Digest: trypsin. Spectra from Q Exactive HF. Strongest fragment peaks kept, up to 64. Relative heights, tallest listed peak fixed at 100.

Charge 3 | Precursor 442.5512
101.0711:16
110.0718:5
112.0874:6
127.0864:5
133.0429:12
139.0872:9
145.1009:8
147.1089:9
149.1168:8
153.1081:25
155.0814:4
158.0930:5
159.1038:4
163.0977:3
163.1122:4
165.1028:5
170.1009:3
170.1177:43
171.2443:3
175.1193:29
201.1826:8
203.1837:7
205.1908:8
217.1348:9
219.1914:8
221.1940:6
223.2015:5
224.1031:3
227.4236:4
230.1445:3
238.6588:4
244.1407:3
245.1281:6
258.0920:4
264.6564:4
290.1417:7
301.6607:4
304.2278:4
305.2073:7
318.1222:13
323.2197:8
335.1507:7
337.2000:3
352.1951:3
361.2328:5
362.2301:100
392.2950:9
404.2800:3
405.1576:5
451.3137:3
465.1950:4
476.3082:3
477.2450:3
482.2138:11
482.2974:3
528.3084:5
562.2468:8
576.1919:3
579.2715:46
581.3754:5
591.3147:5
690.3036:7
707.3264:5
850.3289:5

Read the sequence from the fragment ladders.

A neutral mass of 1324.632 Da follows from the precursor at m/z 442.5512 with charge 3+.

y series read C-terminus first; origin at water plus a proton (19.018):
y1 175.1193: +156.1015 = R
y2 335.1507: +160.0314 = C(+57.02)
y3 482.2138: +147.0631 = F
y4 579.2715: +97.0577 = P
y5 707.3264: +128.0549 = Q
Subtracting the last y ion from MH+: 618.31 = a gap, not read here

Result: <618.31>QPFC[Carbamidomethyl]R, incomplete where a mass is shown.

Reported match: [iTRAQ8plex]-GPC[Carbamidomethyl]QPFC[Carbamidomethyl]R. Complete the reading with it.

[iTRAQ8plex]-GPC[Carbamidomethyl] accounts for the 618.31 gap (calc. 618.310).
The peptide's calculated mass is 1324.632 Da.

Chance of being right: 99%
Assigned peaks:
- 175.1193: y1
- 335.1507: y2
- 482.2138: y3
- 579.2715: y4
- 290.1417: y4^2+
- 707.3264: y5
- 362.2301: b1
- 158.0930: y1-NH3
- 318.1222: y2-NH3
- 465.1950: y3-NH3
- 562.2468: y4-NH3
- 690.3036: y5-NH3
- 850.3289: y6-NH3
- 591.3147: a3
- 217.1348: internal PF-CO
- 245.1281: internal PF
- 258.0920: internal PC[Carbamidomethyl]
- 405.1576: internal PFC[Carbamidomethyl]
- 101.0711: imm(Q)
- 112.0874: imm(R-NH3)
- 133.0429: imm(C(cam))